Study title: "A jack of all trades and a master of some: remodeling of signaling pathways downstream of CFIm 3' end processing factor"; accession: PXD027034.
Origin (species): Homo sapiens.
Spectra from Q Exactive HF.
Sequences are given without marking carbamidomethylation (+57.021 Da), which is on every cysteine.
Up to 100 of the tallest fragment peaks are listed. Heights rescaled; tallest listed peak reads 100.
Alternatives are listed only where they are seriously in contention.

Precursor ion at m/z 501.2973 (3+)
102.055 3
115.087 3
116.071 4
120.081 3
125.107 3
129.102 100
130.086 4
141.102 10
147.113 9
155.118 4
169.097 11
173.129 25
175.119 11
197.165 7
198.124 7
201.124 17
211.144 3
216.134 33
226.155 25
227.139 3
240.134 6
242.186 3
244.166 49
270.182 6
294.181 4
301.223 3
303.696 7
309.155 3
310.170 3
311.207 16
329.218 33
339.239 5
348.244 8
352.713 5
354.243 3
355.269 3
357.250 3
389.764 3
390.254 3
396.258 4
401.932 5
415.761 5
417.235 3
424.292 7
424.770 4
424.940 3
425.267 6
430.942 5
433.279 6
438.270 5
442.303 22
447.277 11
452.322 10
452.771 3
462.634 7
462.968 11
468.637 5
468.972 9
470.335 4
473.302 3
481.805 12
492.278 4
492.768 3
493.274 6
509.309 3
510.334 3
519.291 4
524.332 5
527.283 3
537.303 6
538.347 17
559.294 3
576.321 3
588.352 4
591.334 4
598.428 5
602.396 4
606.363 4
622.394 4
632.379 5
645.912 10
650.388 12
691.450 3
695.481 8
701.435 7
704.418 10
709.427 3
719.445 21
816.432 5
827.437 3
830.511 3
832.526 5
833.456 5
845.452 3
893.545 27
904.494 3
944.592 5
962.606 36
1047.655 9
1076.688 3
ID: LSKIPST[+79.9663]PKLIPK
Chance of being right: 0.90
Not ruled out: LSKIPS[+79.9663]TPKLIPK (prob. 0.05)
The doubt is over which residue is modified.
PTMs: phosphorylation on T7
Chemical formula: C67H121N16O20P
Backbone bonds with an ion: 10 of 12
Observed mass: 1500.870 Da
Ions assigned for the first candidate:
| m/z | ion |
|---|---|
| 147.113 | y1+ +K |
| 244.166 | y2+ +P |
| 357.250 | y3+ +I |
| 470.335 | y4+ +L |
| 598.428 | y5+ +K |
| 695.481 | y6+ +P |
| 348.244 | y6++ |
| 201.124 | b2+ +LS |
| 329.218 | b3+ +K |
| 442.303 | b4+ +I |
| 270.182 | b5++ +P |
| 129.102 | y1-H2O+ |
| 130.086 | y1-NH3+ |
| 226.155 | y2-H2O+ |
| 227.139 | y2-NH3+ |
| 339.239 | y3-H2O+ |
| 452.322 | y4-H2O+ |
| 389.764 | y7-H3PO4++ |
| 433.279 | y8-H3PO4++ |
| 962.606 | y9-H3PO4+ |
| 481.805 | y9-H3PO4++ |
| 538.347 | y10-H3PO4++ |
| 602.396 | y11-H3PO4++ |
| 645.912 | y12-H3PO4++ |
| 311.207 | b3-H2O+ |
| 424.292 | b4-H2O+ |
| 709.427 | b7-H3PO4+ |
| 1047.655 | b10-H3PO4+ |
| 524.332 | b10-H3PO4++ |
| 173.129 | a2+ |
| 301.223 | a3+ |
| 468.637 | prec-H3PO4+++ |
| 355.269 | int(KLI) |